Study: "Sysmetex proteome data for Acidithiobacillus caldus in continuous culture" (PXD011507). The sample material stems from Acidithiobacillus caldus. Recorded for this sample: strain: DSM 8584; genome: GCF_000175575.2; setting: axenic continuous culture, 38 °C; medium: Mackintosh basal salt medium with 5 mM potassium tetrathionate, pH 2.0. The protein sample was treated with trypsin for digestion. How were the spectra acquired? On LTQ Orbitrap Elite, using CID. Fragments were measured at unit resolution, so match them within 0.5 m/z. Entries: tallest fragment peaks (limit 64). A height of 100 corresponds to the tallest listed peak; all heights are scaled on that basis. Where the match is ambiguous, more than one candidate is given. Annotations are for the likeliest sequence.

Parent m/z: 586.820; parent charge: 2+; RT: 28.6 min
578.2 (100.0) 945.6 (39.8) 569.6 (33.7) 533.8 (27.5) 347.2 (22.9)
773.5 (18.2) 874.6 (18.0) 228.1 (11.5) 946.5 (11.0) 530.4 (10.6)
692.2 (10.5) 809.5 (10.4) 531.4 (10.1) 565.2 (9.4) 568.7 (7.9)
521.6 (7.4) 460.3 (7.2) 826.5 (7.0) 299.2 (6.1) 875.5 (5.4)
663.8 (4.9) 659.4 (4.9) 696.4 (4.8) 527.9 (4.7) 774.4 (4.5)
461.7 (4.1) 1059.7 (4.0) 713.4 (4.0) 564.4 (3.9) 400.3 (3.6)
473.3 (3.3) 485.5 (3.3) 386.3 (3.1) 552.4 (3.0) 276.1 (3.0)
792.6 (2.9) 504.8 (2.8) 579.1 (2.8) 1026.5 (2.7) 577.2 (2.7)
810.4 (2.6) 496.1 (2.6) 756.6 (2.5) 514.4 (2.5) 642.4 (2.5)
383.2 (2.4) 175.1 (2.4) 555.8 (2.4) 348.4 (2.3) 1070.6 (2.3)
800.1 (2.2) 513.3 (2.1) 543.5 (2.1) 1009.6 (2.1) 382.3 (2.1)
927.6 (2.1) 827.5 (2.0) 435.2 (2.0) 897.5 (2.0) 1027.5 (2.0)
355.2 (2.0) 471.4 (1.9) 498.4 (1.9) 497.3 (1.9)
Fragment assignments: 276.1 is y2 +EK | 347.2 is y3 +A | 460.3 is y4 +I | 531.4 is y5 +A | 659.4 is y6 +Q | 773.5 is y7 +N | 874.6 is y8 +T | 945.6 is y9 +A | 473.3 is y9²⁺ | 1059.7 is y10 +N | 530.4 is y10²⁺ | 228.1 is b2 +IN | 299.2 is b3 +A | 400.3 is b4 +T | 713.4 is b7 +NQA | 826.5 is b8 +I | 897.5 is b9 +A | 1026.5 is b10 +E | 513.3 is y5-H2O | 927.6 is y9-H2O | 382.3 is b4-H2O | 383.2 is b4-NH3 | 696.4 is b7-NH3 | 809.5 is b8-NH3 | 1009.6 is b10-NH3 | 578.2 is precursor-H2O²⁺ | 774.4 is y7 iso1 | 810.4 is b8-NH3 iso1 | 827.5 is b8 iso1 | 875.5 is y8 iso1 | 946.5 is y9 iso1 | 1027.5 is b10 iso1
ID: INATNQAIAEK
Confidence: 99%
PTMs: none
Elemental formula: C49H85N15O18
Explained intensity: 66%
Bonds covered: 10 of 10
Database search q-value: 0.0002
Protein: Outer membrane protein assembly factor BamA (bamA, A0A1E7YJW5)
Position in protein: 312-322
Species: Acidithiobacillus caldus
Observed mass: 1171.625 Da
Order taken from the database: none